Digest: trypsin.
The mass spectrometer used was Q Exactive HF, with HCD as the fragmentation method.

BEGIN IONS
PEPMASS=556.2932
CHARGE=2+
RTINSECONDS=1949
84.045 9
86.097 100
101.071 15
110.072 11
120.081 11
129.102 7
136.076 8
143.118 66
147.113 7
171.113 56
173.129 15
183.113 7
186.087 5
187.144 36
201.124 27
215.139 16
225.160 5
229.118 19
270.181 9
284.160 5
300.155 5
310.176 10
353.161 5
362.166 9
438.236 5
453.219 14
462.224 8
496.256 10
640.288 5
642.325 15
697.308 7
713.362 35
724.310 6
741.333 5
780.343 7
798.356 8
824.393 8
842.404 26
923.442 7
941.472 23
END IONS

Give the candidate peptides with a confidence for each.
AVVEAGFQYK (near certain)

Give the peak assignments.
m/z 84.045: imm(E-H2O)
m/z 101.071: imm(Q)
m/z 120.081: imm(F)
m/z 129.102: y1-H2O
m/z 136.076: imm(Y)
m/z 143.118: a2
m/z 147.113: y1
m/z 171.113: b2
m/z 201.124: int(VE-CO)
m/z 229.118: int(VE)
m/z 270.181: b3
m/z 300.155: int(VEA)
m/z 310.176: y2
m/z 438.236: y3
m/z 642.325: y5
m/z 713.362: y6
m/z 824.393: y7-H2O
m/z 842.404: y7
m/z 941.472: y8

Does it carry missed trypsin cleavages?
No site was missed.

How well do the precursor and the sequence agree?
The calculated m/z is 556.2928, so the error is +0.8 ppm.

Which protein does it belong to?
Dehydrogenase (Flavoprotein) (H16_B2509, Q0JY83), residues 64 to 73.